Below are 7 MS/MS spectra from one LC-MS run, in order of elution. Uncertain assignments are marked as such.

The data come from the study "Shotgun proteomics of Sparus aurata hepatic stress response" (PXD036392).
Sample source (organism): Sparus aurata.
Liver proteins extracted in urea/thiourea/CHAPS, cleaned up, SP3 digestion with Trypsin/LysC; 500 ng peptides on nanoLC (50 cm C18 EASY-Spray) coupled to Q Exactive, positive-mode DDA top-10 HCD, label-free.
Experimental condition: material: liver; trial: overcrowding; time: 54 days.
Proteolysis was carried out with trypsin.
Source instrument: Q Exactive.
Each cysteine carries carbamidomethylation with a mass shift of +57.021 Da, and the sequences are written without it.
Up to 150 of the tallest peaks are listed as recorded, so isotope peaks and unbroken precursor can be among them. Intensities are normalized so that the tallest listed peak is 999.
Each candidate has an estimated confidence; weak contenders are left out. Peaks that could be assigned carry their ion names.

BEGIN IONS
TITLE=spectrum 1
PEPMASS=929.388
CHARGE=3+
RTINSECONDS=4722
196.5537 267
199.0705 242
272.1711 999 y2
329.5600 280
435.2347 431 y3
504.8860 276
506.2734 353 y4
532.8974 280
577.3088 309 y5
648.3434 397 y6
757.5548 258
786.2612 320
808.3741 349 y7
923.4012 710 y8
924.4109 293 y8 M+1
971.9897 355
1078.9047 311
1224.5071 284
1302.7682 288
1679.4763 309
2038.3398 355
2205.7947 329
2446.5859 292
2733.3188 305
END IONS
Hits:
  LSEGYWNDGEPNNSGNEDCAAAYPR [90%]
Calculated monoisotopic mass: 2785.1311 Da
Source protein: C-type lectin domain family 4 member M-like (LOC115566269, A0A671U7I0)
Residues: 260-284

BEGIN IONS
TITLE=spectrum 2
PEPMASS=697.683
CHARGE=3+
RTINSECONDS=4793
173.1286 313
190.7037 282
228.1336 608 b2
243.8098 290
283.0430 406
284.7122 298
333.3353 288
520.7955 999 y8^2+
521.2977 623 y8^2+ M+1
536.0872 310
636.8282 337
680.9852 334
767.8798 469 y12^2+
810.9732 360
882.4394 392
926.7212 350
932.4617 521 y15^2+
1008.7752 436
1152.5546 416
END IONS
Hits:
  LNTDIYESDPELEQIRR [60%]
  other [40%]

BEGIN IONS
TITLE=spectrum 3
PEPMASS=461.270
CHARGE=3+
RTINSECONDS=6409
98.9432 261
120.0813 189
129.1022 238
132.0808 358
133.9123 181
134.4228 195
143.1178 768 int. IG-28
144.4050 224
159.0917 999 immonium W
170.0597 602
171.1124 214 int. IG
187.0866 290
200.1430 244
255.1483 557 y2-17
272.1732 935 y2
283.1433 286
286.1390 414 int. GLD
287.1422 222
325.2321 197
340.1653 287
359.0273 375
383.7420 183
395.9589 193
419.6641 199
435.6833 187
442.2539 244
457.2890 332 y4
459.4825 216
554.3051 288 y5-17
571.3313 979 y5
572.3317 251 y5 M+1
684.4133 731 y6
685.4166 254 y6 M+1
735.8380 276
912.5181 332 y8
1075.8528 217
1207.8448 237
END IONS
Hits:
  WIGLDLLNGKPR [90%]
Calculated monoisotopic mass: 1380.7878 Da
Source protein: T-complex protein 1 subunit alpha (TCP1, A0A671UZ95)
Residues: 488-499

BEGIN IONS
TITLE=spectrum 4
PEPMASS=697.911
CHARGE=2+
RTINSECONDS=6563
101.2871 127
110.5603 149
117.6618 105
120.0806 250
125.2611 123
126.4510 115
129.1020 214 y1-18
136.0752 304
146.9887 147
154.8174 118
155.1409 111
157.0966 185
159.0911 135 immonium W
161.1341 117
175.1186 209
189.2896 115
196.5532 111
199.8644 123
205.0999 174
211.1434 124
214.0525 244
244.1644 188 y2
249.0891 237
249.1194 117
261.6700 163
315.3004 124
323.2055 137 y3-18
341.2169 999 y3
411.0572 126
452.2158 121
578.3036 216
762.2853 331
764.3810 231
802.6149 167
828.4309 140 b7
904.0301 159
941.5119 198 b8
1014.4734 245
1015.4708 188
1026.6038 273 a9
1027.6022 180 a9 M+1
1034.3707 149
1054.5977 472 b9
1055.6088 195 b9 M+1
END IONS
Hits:
  ARLDWSVLLPPK [80%]
  ARDLWSVLLPPK [10%]
The peaks leave doubt about the order of one residue pair.

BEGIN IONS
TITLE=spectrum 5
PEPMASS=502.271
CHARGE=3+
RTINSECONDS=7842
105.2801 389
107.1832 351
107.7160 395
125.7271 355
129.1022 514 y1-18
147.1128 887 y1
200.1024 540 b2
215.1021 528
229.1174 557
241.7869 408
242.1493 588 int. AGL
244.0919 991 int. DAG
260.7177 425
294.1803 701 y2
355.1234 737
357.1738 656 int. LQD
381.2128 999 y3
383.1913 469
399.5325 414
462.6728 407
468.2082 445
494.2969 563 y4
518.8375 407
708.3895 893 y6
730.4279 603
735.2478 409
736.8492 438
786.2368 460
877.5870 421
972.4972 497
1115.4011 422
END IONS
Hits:
  AQDAGLLQDVISFK [90%]
Calculated monoisotopic mass: 1503.7933 Da
Source protein: Trifunctional enzyme subunit beta, mitochondrial (HADHB, A0A671VLM2)
Residues: 264-277

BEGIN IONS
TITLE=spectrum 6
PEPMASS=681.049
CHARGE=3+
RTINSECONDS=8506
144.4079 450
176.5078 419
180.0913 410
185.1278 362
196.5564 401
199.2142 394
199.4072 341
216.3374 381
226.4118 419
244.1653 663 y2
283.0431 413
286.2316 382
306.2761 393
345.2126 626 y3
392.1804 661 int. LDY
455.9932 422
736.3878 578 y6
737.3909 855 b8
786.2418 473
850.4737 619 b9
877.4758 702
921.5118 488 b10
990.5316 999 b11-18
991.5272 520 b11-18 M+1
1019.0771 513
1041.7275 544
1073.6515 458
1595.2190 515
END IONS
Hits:
  ASLLASHGIASLALDYLTPK [90%]
Calculated monoisotopic mass: 2040.1255 Da
Source protein: Peroxisomal succinyl-coenzyme A thioesterase-like (LOC115586658, A0A671YKR2)
Residues: 193-212

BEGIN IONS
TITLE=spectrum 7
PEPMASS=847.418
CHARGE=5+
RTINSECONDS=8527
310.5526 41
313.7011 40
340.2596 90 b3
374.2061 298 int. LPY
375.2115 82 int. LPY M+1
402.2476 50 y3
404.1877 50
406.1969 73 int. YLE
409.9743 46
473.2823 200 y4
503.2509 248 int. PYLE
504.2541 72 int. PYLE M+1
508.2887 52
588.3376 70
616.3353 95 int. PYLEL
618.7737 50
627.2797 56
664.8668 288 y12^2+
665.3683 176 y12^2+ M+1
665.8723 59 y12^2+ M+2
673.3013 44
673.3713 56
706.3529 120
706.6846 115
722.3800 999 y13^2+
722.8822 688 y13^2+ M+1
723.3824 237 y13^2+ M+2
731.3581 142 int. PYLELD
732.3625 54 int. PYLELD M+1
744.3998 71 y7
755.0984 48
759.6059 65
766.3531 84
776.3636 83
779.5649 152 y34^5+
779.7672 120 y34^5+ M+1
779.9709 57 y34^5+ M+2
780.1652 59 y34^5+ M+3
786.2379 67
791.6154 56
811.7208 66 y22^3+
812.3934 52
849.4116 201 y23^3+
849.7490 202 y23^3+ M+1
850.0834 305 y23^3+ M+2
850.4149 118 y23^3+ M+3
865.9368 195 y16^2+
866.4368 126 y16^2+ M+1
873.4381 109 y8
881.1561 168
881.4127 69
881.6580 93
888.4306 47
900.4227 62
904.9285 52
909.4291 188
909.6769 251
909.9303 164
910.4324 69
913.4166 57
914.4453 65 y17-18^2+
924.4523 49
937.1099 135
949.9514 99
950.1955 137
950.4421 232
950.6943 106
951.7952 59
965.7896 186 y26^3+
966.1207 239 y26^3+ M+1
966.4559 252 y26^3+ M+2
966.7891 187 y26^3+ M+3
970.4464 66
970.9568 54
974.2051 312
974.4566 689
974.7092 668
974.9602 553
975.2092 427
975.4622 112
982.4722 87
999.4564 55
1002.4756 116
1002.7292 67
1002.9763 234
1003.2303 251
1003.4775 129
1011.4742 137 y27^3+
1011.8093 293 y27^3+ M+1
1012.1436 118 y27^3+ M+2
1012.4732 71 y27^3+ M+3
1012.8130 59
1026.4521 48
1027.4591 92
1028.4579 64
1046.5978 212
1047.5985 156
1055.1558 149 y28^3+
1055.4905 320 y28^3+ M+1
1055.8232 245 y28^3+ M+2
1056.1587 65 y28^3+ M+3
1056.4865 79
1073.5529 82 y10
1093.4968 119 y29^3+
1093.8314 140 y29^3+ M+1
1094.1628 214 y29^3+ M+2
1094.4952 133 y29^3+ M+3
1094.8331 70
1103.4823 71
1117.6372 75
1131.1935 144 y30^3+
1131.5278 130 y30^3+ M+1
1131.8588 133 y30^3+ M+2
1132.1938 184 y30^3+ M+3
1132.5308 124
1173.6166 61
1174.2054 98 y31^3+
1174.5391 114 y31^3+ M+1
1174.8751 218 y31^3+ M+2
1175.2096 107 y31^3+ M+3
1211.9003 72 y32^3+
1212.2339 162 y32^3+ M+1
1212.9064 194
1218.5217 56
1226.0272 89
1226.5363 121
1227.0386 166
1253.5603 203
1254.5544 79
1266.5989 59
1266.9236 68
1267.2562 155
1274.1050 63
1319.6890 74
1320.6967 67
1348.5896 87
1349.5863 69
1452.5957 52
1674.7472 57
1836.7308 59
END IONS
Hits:
  LILPYLELDMHSFDLGMENRDATDDRVTVEAAEAVQR [99%]
Calculated monoisotopic mass: 4232.0518 Da
Source protein: Isocitrate dehydrogenase [NADP] (IDH1, A0A671YFF8)
Residues: 36-72
Probable co-eluting peptide: FLLSDAPLSLQGYIR (2+, m/z 846.97): y4 508.2887, y9 1046.5978, y10 1117.6372, y12 1319.6890